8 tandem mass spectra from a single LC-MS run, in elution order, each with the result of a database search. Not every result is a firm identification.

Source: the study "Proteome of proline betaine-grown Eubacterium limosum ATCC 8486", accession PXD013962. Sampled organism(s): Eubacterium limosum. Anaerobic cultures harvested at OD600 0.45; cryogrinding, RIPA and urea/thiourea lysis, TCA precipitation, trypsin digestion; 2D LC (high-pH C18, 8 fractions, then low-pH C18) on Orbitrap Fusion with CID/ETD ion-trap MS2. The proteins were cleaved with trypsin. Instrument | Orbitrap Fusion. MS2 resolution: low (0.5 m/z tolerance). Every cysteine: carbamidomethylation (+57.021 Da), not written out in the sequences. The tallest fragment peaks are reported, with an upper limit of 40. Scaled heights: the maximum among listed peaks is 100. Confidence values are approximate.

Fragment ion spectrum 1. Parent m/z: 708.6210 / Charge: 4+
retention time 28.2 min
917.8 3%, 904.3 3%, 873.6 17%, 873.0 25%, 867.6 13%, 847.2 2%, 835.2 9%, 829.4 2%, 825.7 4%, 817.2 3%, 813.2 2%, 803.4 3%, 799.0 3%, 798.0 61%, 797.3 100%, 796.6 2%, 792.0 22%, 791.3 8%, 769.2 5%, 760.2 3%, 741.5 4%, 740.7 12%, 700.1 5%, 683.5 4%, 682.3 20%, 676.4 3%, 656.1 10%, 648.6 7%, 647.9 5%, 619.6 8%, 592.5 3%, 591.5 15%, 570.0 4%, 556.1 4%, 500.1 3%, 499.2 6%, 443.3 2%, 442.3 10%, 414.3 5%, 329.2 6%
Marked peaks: 329.2 = b3 | 442.3 = b4 | 443.3 = b4 isotope | 591.5 = y12 2+ | 619.6 = b11 2+ | 740.7 = y16 2+ | 769.2 = b15 2+ | 797.3 = y17 2+ or y24 3+ | 803.4 = y8 | 825.7 = b16 2+ | 835.2 = y25 3+ | 847.2 = y18 2+ | 873.0 = y26 3+ | 917.8 = b18 2+
Hits:
  TLNIPEDKLNVNGGAIALGHPVGASGCR selected as M+1, 0.85
Chemical formula: C120H200N38O39S
Backbone bonds with an ion: 10 of 27

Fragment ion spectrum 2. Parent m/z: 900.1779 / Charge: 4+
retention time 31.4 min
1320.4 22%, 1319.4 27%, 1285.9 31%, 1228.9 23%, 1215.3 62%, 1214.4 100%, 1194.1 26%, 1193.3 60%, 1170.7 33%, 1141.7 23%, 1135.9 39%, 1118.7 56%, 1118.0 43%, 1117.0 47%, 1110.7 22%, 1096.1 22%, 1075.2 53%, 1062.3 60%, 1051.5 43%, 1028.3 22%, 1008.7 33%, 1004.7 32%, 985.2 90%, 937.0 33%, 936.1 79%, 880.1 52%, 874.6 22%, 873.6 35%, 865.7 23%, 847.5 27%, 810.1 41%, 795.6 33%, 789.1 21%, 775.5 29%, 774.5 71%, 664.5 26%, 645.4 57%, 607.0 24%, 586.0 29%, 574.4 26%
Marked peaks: 574.4 = y5 | 586.0 = y11 2+ | 607.0 = b11 2+ or y17-H2O 3+ | 645.4 = y6 | 664.5 = b12 2+ or a6 | 774.5 = y7 | 775.5 = y7 isotope | 789.1 = y15 2+ | 795.6 = b14 2+ | 810.1 = b22 3+ | 873.6 = y8 | 874.6 = y8 isotope | 880.1 = b24 3+ | 985.2 = b27 3+ | 1004.7 = y19 2+ | 1008.7 = b28 3+ | 1051.5 = b29 3+ | 1062.3 = y20 2+ | 1075.2 = b30 3+ | 1096.1 = b20 2+ | 1135.9 = y21 2+ | 1141.7 = b10 | 1170.7 = y11 | 1193.3 = y22 2+ | 1214.4 = b22 2+ | 1228.9 = y23 2+ | 1285.9 = y24 2+ | 1319.4 = b24 2+
Hits:
  LHPLACTAYNADFDGDQMAVHVPLSVEAQAEAR selected as M+1, 0.98
Chemical formula: C155H238N44O51S2
Backbone bonds with an ion: 16 of 32

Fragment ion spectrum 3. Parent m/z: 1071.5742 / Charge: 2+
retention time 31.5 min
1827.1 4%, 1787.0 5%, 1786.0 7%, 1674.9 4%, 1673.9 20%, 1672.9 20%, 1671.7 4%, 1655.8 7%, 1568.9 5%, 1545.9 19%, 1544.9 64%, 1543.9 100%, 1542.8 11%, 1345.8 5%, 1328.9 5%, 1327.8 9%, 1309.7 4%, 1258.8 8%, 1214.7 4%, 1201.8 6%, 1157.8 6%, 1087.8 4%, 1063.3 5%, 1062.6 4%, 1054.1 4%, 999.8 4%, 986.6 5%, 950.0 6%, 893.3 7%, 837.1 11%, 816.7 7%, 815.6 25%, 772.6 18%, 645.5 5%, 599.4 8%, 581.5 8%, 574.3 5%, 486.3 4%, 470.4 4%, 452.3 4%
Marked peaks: 452.3 = b5-H2O | 581.5 = b6-H2O | 599.4 = b6 | 645.5 = y7 | 772.6 = y17 2+ | 815.6 = y9 | 816.7 = y9 isotope | 837.1 = y18 2+ | 999.8 = y21 2+ | 1062.6 = precursor-H2O 2+ | 1157.8 = b12 | 1201.8 = y13 | 1214.7 = b13 | 1258.8 = y14 | 1309.7 = b14-H2O | 1327.8 = b14 | 1345.8 = y15 | 1543.9 = y17 | 1544.9 = y17 isotope | 1568.9 = b17 | 1672.9 = y18 | 1673.9 = y18 isotope | 1786.0 = y19 | 1787.0 = y19 isotope
Hits:
  GSVIIEPTSGN[Deamidated]TGIGLASVAAAR, 0.55

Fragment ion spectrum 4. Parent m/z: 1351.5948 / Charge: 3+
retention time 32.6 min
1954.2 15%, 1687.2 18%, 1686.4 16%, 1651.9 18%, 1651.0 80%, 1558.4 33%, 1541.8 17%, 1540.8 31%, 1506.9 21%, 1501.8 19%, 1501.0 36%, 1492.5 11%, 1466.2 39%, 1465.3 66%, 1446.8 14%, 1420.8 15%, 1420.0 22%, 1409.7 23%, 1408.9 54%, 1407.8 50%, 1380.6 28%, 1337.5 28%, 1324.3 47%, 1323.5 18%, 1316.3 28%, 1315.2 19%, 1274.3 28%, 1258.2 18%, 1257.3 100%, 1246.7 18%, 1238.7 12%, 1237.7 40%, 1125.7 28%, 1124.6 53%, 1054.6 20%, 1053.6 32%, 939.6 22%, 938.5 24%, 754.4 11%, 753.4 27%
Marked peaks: 753.4 = b7 | 754.4 = b7 isotope | 938.5 = y8 | 1053.6 = y9 | 1054.6 = y9 isotope | 1124.6 = y10 | 1125.7 = y10 isotope | 1237.7 = y11 | 1238.7 = y11 isotope | 1257.3 = y23 2+ | 1274.3 = b22 2+ | 1323.5 = b23 2+ | 1337.5 = y24 2+ | 1380.6 = b12 | 1407.8 = y13 | 1408.9 = b25 2+ | 1465.3 = b26 2+ | 1501.0 = b27 2+ | 1506.9 = y14 | 1540.8 = b13 | 1541.8 = b13 isotope | 1558.4 = b28 2+ | 1651.0 = y29 2+ | 1686.4 = y30 2+ | 1954.2 = b35 2+
Hits:
  HIGDCVAPCQLECPGQTDCQGYVGLIAN[Deamidated]GEYEEAIK, 0.85
Chemical formula: C170H262N46O61S4
Backbone bonds with an ion: 11 of 35

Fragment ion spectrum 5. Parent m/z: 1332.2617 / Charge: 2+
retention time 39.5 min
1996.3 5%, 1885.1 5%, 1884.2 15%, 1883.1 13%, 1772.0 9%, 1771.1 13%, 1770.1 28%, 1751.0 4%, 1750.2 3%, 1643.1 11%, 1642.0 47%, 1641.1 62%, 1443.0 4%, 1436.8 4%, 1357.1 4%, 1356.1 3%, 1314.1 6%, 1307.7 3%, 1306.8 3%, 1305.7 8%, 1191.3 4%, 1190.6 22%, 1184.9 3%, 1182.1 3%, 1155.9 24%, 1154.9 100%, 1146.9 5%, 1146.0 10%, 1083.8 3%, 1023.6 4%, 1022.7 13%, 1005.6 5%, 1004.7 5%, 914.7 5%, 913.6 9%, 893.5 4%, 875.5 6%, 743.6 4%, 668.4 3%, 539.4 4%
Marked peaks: 743.6 = y7 | 893.5 = b10 | 913.6 = y9 | 914.7 = y9 isotope | 1004.7 = b11-H2O | 1005.6 = b11-NH3 | 1022.7 = b11 | 1023.6 = b11 isotope | 1083.8 = y11 | 1146.0 = y24-H2O 2+ | 1154.9 = y24 2+ | 1184.9 = y12 | 1190.6 = y25 2+ | 1443.0 = y15 | 1641.1 = y17 | 1642.0 = y17 isotope | 1750.2 = b19 | 1770.1 = y18 | 1771.1 = y18 isotope | 1883.1 = y19 | 1884.2 = y19 isotope | 1996.3 = y20
Hits:
  GLLAPGGTIIEPTSGNTGIGLALVATLR selected as M+1, 0.90
Chemical formula: C118H204N32O37
Backbone bonds with an ion: 11 of 27

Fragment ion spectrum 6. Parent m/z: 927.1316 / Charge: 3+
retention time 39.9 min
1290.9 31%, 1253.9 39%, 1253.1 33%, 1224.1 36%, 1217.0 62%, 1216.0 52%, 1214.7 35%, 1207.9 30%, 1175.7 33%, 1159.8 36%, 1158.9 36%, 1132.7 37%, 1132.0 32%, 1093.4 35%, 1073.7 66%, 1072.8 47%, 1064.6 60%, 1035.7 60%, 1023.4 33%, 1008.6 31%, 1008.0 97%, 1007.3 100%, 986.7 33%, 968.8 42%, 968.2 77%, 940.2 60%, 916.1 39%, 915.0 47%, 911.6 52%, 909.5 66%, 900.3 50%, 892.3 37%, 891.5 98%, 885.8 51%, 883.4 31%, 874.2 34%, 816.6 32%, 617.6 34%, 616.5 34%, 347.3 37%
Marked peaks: 347.3 = y3 | 616.5 = y6 | 816.6 = y8 | 1008.0 = y19 2+ | 1093.4 = b10 | 1216.0 = b23 2+
Hits:
  ISMPGM[Oxidation]MDTILNLGLNDETVVGLAEK selected as M+2, 0.20
  ISMPGMM[Oxidation]DTILNLGLNDETVVGLAEK selected as M+2, 0.20
  ISM[Oxidation]PGMMDTILNLGLN[Deamidated]DETVVGLAEK selected as M+1, 0.10
  ISM[Oxidation]PGMMDTILNLGLNDETVVGLAEK selected as M+2, 0.10

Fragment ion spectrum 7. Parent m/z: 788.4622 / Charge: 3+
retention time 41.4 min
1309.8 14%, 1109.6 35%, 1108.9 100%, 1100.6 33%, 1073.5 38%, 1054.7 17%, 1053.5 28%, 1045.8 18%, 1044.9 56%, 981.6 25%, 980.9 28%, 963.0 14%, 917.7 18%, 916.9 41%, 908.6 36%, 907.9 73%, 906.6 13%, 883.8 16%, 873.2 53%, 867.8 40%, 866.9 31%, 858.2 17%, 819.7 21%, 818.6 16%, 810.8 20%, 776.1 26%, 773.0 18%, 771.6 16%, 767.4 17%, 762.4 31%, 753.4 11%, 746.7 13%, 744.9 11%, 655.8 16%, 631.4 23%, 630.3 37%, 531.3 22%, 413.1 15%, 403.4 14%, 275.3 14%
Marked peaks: 275.3 = y3 | 403.4 = y4 | 531.3 = y5 | 630.3 = y6 | 655.8 = y12 2+ | 746.7 = b13 2+ | 810.8 = b14 2+ | 858.2 = b15-H2O 2+ | 866.9 = b15 2+ | 916.9 = b16 2+ | 980.9 = b17 2+ | 1044.9 = b18 2+ | 1053.5 = b9 | 1054.7 = b9 isotope | 1073.5 = b19 2+ | 1108.9 = b20 2+ | 1309.8 = y12
Hits:
  KITNIQELLPVLEQIVQQGAK selected as M+1, 0.90
Chemical formula: C106H184N28O32
Backbone bonds with an ion: 9 of 20

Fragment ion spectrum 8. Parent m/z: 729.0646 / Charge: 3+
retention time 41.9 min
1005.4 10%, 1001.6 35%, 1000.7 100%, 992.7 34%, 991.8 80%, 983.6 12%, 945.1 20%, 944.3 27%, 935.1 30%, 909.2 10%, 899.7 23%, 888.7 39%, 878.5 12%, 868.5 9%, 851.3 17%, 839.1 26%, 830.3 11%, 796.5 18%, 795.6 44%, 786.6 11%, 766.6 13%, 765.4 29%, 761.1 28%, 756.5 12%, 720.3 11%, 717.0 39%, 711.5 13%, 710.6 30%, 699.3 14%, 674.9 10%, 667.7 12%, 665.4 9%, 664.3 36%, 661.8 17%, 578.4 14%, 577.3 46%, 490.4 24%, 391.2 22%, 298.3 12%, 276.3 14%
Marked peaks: 276.3 = y2 | 298.3 = b3 | 391.2 = y3 | 490.4 = y4 | 577.3 = y5 | 578.4 = y5 isotope | 664.3 = y6 | 665.4 = y6 isotope | 674.9 = b13 2+ | 710.6 = y13 2+ or b14 2+ | 761.1 = b15 2+ | 765.4 = y7 or b8 | 795.6 = b16-H2O 2+ | 839.1 = b17-H2O 2+ | 851.3 = y16 2+ | 878.5 = b9 | 888.7 = b18-H2O 2+ | 899.7 = y17-H2O 2+ | 944.3 = y18 2+ | 991.8 = b10 | 992.7 = b10 isotope | 1000.7 = y19 2+ | 1005.4 = b20 2+
Hits:
  AILADPAILILDEATSSVDTR selected as M+1, 0.90
  AILADAPILILDEATSSVDTR selected as M+1, 0.05
Chemical formula: C95H162N24O34
Backbone bonds with an ion: 12 of 20